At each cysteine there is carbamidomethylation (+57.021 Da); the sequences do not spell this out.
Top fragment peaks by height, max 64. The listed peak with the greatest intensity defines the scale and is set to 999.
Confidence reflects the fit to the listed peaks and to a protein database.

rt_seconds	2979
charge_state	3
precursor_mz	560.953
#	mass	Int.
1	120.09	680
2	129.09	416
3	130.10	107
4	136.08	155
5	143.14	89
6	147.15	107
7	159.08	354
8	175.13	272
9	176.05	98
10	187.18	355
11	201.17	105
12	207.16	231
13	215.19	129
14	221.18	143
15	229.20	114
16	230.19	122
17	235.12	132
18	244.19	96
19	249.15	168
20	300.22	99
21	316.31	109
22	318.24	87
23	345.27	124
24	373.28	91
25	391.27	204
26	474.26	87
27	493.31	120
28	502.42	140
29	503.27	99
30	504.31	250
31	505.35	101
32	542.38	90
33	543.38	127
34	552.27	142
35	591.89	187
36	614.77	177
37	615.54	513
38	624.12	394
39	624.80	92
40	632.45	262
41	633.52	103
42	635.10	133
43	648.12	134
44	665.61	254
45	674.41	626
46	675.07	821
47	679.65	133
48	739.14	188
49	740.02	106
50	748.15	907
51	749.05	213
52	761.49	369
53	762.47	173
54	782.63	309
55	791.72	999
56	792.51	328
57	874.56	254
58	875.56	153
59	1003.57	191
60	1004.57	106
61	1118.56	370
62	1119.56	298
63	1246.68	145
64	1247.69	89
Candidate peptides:
1. VSFTQDEIEKLTDR, probability 99%
Modifications: none; Formula: C72H117N19O27; Calculated monoisotopic mass: 1679.8366 Da; Bonds covered: 12 of 13; Taxon: Exaiptasia diaphana; Order taken from the database: T12-D13
Fragment assignments: [(175.13, "y1"), (391.27, "y3"), (504.31, "y4"), (632.45, "y5"), (761.49, "y6"), (874.56, "y7"), (1003.57, "y8"), (502.42, "y8++"), (1118.56, "y9"), (1246.68, "y10"), (624.12, "y10++"), (674.41, "y11++"), (748.15, "y12++"), (791.72, "y13++"), (187.18, "b2"), (373.28, "y3-H2O"), (782.63, "y13-H2O++"), (316.31, "b3-H2O"), (159.08, "a2"), (120.09, "F immonium"), (505.35, "y4 isotope"), (633.52, "y5 isotope"), (762.47, "y6 isotope"), (875.56, "y7 isotope"), (1004.57, "y8 isotope"), (1119.56, "y9 isotope"), (1247.69, "y10 isotope")]

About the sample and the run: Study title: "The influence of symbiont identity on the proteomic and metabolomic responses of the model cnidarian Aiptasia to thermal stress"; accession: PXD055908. Material from Exaiptasia diaphana was analysed. Recorded for this sample: material: host tissue fraction (symbionts removed). Digestion was done with trypsin. MS2 spectra: HCD, acquired on Orbitrap Fusion Lumos. Fragment masses are of low resolution, good to about 0.5 m/z.